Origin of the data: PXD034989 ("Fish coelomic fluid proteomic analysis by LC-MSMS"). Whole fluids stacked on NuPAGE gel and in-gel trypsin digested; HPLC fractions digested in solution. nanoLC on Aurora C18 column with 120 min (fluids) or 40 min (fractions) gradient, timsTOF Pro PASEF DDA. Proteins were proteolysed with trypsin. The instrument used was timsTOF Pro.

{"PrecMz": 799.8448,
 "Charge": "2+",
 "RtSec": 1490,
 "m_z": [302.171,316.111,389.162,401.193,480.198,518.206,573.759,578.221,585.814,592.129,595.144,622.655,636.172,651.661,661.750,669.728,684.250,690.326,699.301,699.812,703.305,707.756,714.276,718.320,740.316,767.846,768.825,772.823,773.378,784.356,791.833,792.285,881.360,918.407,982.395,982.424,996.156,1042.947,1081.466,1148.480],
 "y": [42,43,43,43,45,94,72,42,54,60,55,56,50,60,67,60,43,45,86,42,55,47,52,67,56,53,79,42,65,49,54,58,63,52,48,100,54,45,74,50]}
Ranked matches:
  TTGEEVTM[+15.9949]DC[+57.0215]NIGR - very likely
Calculated mass: 1597.6712 Da; Error: +2.4 ppm; Cleavages seen: 4 of 13; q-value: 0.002; Neutral mass: 1597.675 Da; Order not shown by the fragments: T1-E4, M8-R14
Peak annotations: b4 389.162, b5 518.206, a7 690.326, b7 718.320, y13-H2O^2+ 740.316, y7 881.360, y8-CH4SO 918.407, y8 982.395, y9 1081.466